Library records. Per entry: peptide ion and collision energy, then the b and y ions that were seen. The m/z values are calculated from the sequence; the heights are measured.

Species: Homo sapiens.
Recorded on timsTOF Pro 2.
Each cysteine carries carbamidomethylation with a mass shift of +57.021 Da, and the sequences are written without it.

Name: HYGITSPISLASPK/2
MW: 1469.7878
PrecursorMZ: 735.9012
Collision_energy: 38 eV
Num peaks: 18
244.166 100 y2
301.130 84 b2
331.198 58 y3
358.151 51 b3
402.235 9 y4
471.235 52 b4
572.283 14 b5
602.351 40 y6
659.315 40 b6
715.435 36 y7
812.488 98 y8
899.520 25 y9
1000.567 74 y10
1069.568 41 b10
1140.605 23 b11
1170.673 32 y12
1227.637 49 b12
1333.736 24 y13

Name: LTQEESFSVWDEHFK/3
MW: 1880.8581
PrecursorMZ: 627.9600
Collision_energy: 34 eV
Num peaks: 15
431.198 100 y6^2
431.240 81 y3
472.240 56 b4
524.248 91 y8^2
560.283 46 y4
597.783 84 y9^2
641.299 53 y10^2
675.310 56 y5
688.315 47 b6
705.820 72 y11^2
861.389 91 y6
960.457 38 y7
1047.489 77 y8
1194.558 40 y9
1281.590 47 y10

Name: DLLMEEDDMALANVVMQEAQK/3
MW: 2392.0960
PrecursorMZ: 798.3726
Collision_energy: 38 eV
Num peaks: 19
229.118 51 b2
275.171 50 y2
342.202 54 b3
473.243 78 b4
475.251 28 y4
559.287 100 y10^2
602.285 36 b5
603.310 43 y5
731.328 46 b6
734.350 32 y6
833.419 73 y7
846.355 38 b7
932.487 19 y8
961.382 19 b8
1046.530 10 y9
1092.422 66 b9
1117.567 9 y10
1163.459 46 b10
1230.651 46 y11

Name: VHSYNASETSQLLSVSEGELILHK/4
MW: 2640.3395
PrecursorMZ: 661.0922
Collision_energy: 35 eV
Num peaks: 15
312.216 92 y5^2
397.256 57 y3
510.340 95 y4
513.285 100 y9^2
601.273 29 b5
606.335 98 y11^2
623.424 26 y5
672.310 10 b6
759.365 19 b14^2
809.488 86 y7
888.385 28 b8
938.531 40 y8
1124.631 87 y10
1211.663 23 y11
1324.747 53 y12

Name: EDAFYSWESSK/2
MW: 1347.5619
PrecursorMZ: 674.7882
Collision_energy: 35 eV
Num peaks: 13
234.145 20 y2
245.077 37 b2
316.114 27 b3
321.177 46 y3
450.219 41 y4
463.182 20 b4
636.299 47 y5
713.278 6 b6
723.331 66 y6
886.394 100 y7
1033.463 26 y8
1104.500 18 y9
1219.527 6 y10

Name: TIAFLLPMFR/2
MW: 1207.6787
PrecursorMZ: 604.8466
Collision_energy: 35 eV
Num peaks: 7
286.176 63 b3
546.329 43 b5
550.281 100 y4
663.365 28 y5
776.449 85 y6
923.517 49 y7
994.554 49 y8

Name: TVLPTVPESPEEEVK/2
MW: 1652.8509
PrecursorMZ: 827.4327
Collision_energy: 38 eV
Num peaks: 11
314.207 69 b3
411.260 38 b4
611.376 25 b6
633.309 32 y5
730.362 61 y6
817.394 52 y7
946.436 33 y8
1043.489 100 y9
1142.558 11 y10
1279.642 26 b12
1340.658 54 y12

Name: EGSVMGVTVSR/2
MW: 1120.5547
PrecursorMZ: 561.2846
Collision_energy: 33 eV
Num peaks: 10
274.103 11 b3
361.219 56 y3
462.267 70 y4
561.336 45 y5
618.357 92 y6
660.302 24 b7
749.397 100 y7
848.466 13 y8
935.498 10 y9
992.519 15 y10

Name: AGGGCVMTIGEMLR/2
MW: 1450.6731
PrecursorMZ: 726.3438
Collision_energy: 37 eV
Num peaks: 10
403.139 60 b5
502.208 81 b6
548.286 54 y4
605.308 87 y5
633.248 55 b7
718.392 37 y6
734.296 22 b8
819.439 75 y7
950.480 100 y8
1049.548 28 y9